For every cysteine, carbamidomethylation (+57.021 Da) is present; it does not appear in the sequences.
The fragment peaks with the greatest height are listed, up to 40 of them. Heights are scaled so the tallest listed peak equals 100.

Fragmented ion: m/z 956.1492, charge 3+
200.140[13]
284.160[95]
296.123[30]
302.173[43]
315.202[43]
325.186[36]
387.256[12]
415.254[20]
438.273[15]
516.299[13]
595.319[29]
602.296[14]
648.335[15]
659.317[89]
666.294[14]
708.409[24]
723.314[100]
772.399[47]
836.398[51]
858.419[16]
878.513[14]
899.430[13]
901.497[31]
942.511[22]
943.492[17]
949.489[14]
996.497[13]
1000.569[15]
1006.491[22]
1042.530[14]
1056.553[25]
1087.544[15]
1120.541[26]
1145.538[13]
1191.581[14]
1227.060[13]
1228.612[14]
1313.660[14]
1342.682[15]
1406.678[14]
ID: STLITDGSTPINLFNTANGLIGGM(ox)M(ox)PAK - 90%
Elemental formula: C123H204N32O42S2
Calculated monoisotopic mass: 2865.4252 Da
Cleavages seen: 12 of 27
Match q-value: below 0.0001
Neutral mass: 2865.426 Da
Stretches of unproven order: S1-L3, D6-F14, N15-T16, G23-M25, P26-K28
Fragment matches:
200.140[13] "y(2)-H2O"
284.160[95] "b(3)-H2O"
296.123[30] "unknown"
302.173[43] "b(3)"
315.202[43] "y(3)"
325.186[36] "PIN internal"
387.256[12] "a(4)"
415.254[20] "b(4)"
438.273[15] "PINL internal"
516.299[13] "b(5)"
595.319[29] "unknown"
602.296[14] "y(6)-CH4SO"
648.335[15] "unknown"
659.317[89] "y(7)-CH4SO"
666.294[14] "y(6)"
708.409[24] "unknown"
723.314[100] "y(7)"
772.399[47] "y(8)-CH4SO"
836.398[51] "y(8)"
858.419[16] "b(9)-H2O"
878.513[14] "unknown"
899.430[13] "unknown"
901.497[31] "unknown"
942.511[22] "y(10)-CH4SO"
943.492[17] "unknown"
949.489[14] "y(9)"
996.497[13] "unknown"
1000.569[15] "unknown"
1006.491[22] "y(10)"
1042.530[14] "unknown"
1056.553[25] "y(11)-CH4SO"
1087.544[15] "unknown"
1120.541[26] "y(11)"
1145.538[13] "unknown"
1191.581[14] "y(12)"
1227.060[13] "unknown"
1228.612[14] "unknown"
1313.660[14] "unknown"
1342.682[15] "y(14)-CH4SO"
1406.678[14] "y(14)"

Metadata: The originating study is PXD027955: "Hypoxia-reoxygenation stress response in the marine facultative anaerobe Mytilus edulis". Material from Mytilus edulis was analysed. Peptides were generated by digestion with trypsin. Acquisition was done on Q Exactive.